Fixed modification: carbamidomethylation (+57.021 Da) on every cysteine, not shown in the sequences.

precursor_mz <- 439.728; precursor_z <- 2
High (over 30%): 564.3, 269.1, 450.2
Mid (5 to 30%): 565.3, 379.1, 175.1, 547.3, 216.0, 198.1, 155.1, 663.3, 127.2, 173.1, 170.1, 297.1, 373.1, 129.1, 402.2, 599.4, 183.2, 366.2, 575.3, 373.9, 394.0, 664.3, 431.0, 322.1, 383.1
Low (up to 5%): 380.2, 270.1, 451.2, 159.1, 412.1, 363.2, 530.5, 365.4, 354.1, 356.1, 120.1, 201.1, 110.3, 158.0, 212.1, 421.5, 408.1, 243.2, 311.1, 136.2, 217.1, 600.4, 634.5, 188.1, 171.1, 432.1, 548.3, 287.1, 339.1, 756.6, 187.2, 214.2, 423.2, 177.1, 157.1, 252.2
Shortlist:
1. GGTVNAGFR (0.99)
PTMs: none
Formula: C37H59N13O12
Share of listed intensity explained: 55%
Measured neutral mass: 877.441 Da
Stretches of unproven order: G1-T3
What each peak is: {"120.1": "imm(F)", "157.1": "y1-H2O", "158.0": "y1-NH3", "175.1": "y1", "188.1": "a3", "198.1": "b3-H2O", "216.0": "b3", "297.1": "b4-H2O", "322.1": "y2", "379.1": "y3", "380.2": "y3 M+1", "412.1": "b5-NH3", "450.2": "y4", "451.2": "y4 M+1", "547.3": "y5-NH3", "548.3": "y5-NH3 M+1", "564.3": "y5", "565.3": "y5 M+1", "663.3": "y6", "664.3": "y6 M+1"}

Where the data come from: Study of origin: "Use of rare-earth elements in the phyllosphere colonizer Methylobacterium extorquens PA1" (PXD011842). Taxon: Methylorubrum extorquens PA1. The sample: strain: PA1; material: bacterial cells; setting: in planta (Arabidopsis thaliana phyllosphere). Proteins were cut into peptides with trypsin. Mass spectrometer: Orbitrap Fusion. Fragmentation method: HCD. Fragments were measured at unit resolution, so match them within 0.5 m/z.